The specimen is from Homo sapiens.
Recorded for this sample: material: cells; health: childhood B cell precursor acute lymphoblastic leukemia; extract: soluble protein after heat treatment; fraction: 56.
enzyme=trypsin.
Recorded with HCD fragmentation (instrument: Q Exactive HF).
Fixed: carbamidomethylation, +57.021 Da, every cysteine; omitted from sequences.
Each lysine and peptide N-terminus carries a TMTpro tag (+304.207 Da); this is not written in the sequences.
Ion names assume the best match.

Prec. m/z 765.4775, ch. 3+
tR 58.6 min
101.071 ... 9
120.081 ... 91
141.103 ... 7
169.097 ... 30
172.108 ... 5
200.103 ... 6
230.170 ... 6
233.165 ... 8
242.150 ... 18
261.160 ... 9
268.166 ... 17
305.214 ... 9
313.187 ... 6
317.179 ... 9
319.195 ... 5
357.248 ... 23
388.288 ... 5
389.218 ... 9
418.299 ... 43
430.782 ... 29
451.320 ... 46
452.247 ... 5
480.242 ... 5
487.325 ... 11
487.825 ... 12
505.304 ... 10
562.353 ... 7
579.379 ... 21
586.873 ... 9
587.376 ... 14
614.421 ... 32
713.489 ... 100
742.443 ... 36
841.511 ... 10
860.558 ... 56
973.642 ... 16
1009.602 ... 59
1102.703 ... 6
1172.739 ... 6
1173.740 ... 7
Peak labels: 451.320 -> y(1); 579.379 -> y(2); 742.443 -> y(3); 841.511 -> y(4); 1009.602 -> y(6); 505.304 -> y(6)(2+); 418.299 -> b(1); 614.421 -> b(3); 713.489 -> b(4); 860.558 -> b(5); 973.642 -> b(6); 1172.739 -> b(8); 562.353 -> y(2)-NH3; 141.103 -> internal PA-CO; 169.097 -> internal PA; 172.108 -> internal QA-CO; 200.103 -> internal QA; 233.165 -> internal FL-CO; 242.150 -> internal LQ; 261.160 -> internal FL; 268.166 -> internal PAV; 313.187 -> internal LQA; 389.218 -> internal FLQ; 101.071 -> imm Q; 120.081 -> imm F; 305.214 -> tag ion; 1173.740 -> b(8) 13C
Rank 1: LPVVFLQAIPAVYQK
Confidence in the match: 0.99
Runners-up: -
Modifications: only the fixed ones
Molecular formula: C99[13C]14H182N20[15N]4O25
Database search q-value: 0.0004